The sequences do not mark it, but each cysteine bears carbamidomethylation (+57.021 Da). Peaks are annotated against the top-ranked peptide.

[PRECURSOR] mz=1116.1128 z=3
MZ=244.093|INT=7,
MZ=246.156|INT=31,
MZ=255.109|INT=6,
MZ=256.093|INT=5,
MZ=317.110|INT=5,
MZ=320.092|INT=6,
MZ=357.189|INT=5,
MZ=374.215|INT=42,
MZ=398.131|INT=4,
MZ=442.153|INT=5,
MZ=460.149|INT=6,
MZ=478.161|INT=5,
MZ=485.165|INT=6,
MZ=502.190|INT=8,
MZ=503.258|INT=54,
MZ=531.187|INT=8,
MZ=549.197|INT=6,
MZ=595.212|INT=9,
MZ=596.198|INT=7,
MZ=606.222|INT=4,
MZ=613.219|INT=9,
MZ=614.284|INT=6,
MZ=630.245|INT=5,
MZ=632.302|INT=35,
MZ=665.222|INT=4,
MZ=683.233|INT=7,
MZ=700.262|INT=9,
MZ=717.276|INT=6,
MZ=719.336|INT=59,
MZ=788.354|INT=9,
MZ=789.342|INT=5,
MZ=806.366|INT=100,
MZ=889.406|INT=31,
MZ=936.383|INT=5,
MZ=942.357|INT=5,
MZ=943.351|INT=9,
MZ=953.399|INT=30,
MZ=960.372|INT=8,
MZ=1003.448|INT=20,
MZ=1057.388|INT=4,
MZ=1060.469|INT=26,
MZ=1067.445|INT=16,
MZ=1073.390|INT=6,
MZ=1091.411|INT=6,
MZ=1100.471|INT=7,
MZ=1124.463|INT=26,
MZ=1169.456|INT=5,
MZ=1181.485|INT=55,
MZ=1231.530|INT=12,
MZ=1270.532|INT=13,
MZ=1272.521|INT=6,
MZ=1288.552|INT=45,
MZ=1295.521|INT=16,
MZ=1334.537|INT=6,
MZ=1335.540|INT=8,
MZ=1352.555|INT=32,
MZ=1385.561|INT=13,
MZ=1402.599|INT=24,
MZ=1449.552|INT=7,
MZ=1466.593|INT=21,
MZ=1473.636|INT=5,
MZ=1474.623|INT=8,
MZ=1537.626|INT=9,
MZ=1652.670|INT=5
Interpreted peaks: int(DQ) at 244.093; y2+ at 246.156; b3-H2O+ at 255.109; b3-NH3+ at 256.093; int(SND) at 317.110; int(GM[+15.9949]D) at 320.092; y3-NH3+ at 357.189; y3+ at 374.215; b5-NH3+ at 485.165; b5+ at 502.190; y4+ at 503.258; b6-NH3+ at 613.219; y5-H2O+ at 614.284; b6+ at 630.245; y5+ at 632.302; b7-NH3+ at 700.262; b7+ at 717.276; y6+ at 719.336; y7-H2O+ at 788.354; y7-NH3+ at 789.342; y7+ at 806.366; y8-CH4SO+ at 889.406; y8-NH3+ at 936.383; b10-H2O+ at 942.357; b10-NH3+ at 943.351; y8+ at 953.399; b10+ at 960.372; y9-CH4SO+ at 1003.448; y10-CH4SO+ at 1060.469; y9+ at 1067.445; b11-H2O+ at 1073.390; b11+ at 1091.411; y10+ at 1124.463; y11+ at 1181.485; y12-CH4SO+ at 1231.530; y13-CH4SO+ at 1288.552; y12+ at 1295.521; y13-H2O+ at 1334.537; y13-NH3+ at 1335.540; y13+ at 1352.555; y14-CH4SO+ at 1402.599; y14-NH3+ at 1449.552; y14+ at 1466.593; y15-CH4SO+ at 1473.636; y15+ at 1537.626; y16+ at 1652.670
Match: NASNDQSGEGMLGAGTGM[+15.9949]DANGNGGNM[+15.9949]SSEEQAR (almost certain)
Chemical formula: C124H200N44O59S3; Monoisotopic mass: 3345.3164 Da; Precursor error: +0.0 ppm

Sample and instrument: Peptides were produced with trypsin as the protease.